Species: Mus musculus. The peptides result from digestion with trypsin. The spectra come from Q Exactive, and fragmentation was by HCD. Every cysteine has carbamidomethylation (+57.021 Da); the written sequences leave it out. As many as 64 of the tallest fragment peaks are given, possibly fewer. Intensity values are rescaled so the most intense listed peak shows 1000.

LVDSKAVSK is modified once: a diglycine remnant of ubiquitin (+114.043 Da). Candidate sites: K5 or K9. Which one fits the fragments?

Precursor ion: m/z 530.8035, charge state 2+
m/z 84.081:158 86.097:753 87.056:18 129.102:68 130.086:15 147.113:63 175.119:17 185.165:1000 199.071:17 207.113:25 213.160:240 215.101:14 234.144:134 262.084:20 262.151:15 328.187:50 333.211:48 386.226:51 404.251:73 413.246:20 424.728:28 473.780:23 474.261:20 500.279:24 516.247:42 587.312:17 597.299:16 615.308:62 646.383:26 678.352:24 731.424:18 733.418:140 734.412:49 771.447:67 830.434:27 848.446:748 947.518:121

y(1) at 147.113, y(2) at 234.144 and y(4) at 404.251 can be matched with the modification on K5, but not with it on K9. It sits on K5: LVDSK[GG]AVSK.

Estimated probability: 99%
Labelled peaks: a(2) at 185.165, L/I immonium at 86.097, y(7) at 848.446, b(2) at 213.160, K-NH3 immonium at 84.081, y(6) at 733.418, y(2) at 234.144, y(8) at 947.518, y(4) at 404.251, y(1)-H2O at 129.102, y(1) at 147.113, b(3) at 328.187, y(3) at 333.211, y(7)++ at 424.728, y(7)-H2O at 830.434, y(5) at 646.383, int. SK[GG]AV at 500.279, y(8)++ at 474.261, y(1)-NH3 at 130.086, int. VD at 215.101